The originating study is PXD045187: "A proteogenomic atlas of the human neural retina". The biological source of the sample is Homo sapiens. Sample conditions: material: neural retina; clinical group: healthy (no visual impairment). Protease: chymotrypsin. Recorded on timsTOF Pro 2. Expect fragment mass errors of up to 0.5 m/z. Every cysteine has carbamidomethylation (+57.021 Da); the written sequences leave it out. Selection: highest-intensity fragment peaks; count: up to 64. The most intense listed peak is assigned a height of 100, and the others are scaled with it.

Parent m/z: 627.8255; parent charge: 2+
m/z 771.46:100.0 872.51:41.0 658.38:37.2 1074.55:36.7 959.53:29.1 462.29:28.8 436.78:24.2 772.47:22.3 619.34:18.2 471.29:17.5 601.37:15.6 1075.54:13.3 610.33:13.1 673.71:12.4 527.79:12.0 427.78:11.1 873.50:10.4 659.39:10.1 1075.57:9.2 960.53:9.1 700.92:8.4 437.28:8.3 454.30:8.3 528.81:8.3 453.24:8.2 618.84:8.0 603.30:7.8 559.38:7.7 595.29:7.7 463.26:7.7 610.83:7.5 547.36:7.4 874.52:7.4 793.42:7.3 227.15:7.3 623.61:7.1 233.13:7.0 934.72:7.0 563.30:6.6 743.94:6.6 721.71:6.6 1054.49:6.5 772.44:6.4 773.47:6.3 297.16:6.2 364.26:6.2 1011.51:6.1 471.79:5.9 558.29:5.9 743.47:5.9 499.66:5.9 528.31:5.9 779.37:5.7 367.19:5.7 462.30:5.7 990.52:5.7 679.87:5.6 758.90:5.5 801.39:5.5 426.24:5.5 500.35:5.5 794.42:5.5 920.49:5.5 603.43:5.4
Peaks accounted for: y7 = 801.39, y9 +PI = 1011.51, b4 = 454.30, b5 +F = 601.37, b6 +G = 658.38, b7 +L = 771.46, b8 +T = 872.51, b8++ = 436.78, b9 +S = 959.53, b2-NH3 = 227.15, b4-NH3 = 437.28, a4 = 426.24, a7 = 743.47, precursor-H2O++ = 618.84, b6 13C = 659.39, b7 13C = 772.44, b8 13C = 873.50, b9 13C = 960.53
Peptide matches: {"SRPIFGLTSNY": "99%"}
Modified residues: none | Theoretical neutral mass: 1253.6404 Da | Precursor mass error: -3.2 ppm | Matched intensity: 44% | Backbone bonds with an ion: 7 of 10 | Protein match: Protein IWS1 homolog (IWS1, Q96ST2) | Taxon: Homo sapiens